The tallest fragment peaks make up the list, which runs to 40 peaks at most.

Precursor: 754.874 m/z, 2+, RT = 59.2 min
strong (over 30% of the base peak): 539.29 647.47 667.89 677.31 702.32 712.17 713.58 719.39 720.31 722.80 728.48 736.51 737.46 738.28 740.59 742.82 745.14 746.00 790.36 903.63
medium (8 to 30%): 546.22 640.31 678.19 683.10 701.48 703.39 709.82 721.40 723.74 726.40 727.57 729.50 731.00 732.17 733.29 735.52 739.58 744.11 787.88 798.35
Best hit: SQLNYILGDNPM[Oxidation]K (prob. 90%)
Mods: oxidation on M12; Monoisotopic mass: 1507.7341 Da; Explained intensity: 26%; Cleavages seen: 4 of 12; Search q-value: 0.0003; Precursor neutral mass: 1507.733 Da; Residues whose order the peaks leave open: S1-Q2, L3-Y5, G8-K13
Interpreted peaks:
- 719.39: b6
- 746.00: p-H2O++
- 677.31: y6
- 790.36: y7
- 647.47: y11++
- 903.63: y8
- 678.19: y6 13C
- 701.48: b6-H2O

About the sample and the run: The protease here was trypsin. Frag. method: CID. Fragment tolerance: 0.5 m/z.